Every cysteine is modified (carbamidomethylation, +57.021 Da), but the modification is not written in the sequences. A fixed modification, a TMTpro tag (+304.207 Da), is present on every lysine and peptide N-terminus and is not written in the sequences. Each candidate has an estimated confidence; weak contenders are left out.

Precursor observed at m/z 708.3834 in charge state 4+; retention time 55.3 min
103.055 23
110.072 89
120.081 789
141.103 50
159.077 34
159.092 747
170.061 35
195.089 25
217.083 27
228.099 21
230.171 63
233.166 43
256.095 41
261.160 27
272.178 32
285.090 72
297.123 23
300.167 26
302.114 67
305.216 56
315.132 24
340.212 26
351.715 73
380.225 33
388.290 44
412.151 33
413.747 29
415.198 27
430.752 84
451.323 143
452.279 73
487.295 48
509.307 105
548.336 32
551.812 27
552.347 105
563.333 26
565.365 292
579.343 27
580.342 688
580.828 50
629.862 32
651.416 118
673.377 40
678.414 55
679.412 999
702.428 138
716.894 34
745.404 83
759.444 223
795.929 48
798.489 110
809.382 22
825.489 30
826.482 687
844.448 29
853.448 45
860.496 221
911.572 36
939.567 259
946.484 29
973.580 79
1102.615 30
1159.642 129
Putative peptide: FGAVFLWDTGSSVGEITGHNK - confident
Monoisotopic mass: 2829.4947 Da
Error: +3.5 ppm
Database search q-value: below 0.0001
From protein: WD repeat-containing protein 1 (Wdr1, O88342)
Position in protein: 127-147
Observed mass: 2829.504 Da
Residues whose order the peaks leave open: none
Fragment matches: 451.323: y1, 565.365: y2, 702.428: y3, 351.715: y3++, 759.444: y4, 380.225: y4++, 860.496: y5, 430.752: y5++, 973.580: y6, 487.295: y6++, 1102.615: y7, 551.812: y7++, 1159.642: y8, 629.862: y9++, 673.377: y10++, 716.894: y11++, 745.404: y12++, 795.929: y13++, 853.448: y14++, 946.484: y15++, 452.279: b1, 509.307: b2, 580.342: b3, 679.412: b4, 826.482: b5, 939.567: b6, 548.336: y2-NH3, 552.347: a3, 651.416: a4, 798.489: a5, 911.572: a6, 159.077: int(TG), 195.089: int(GH), 217.083: int(DT), 233.166: int(FL-CO), 261.160: int(FL), 302.114: int(WD), 415.198: int(LWD), 110.072: imm(H), 120.081: imm(F), 159.092: imm(W), 305.216: whole tag

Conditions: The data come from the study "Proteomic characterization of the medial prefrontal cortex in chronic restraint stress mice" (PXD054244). Taxon: Mus musculus. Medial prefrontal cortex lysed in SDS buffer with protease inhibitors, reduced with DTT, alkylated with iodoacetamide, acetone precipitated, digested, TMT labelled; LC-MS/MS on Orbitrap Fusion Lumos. Sample details: material: medial prefrontal cortex. Proteolysis was carried out with trypsin. Acquired on Orbitrap Fusion Lumos.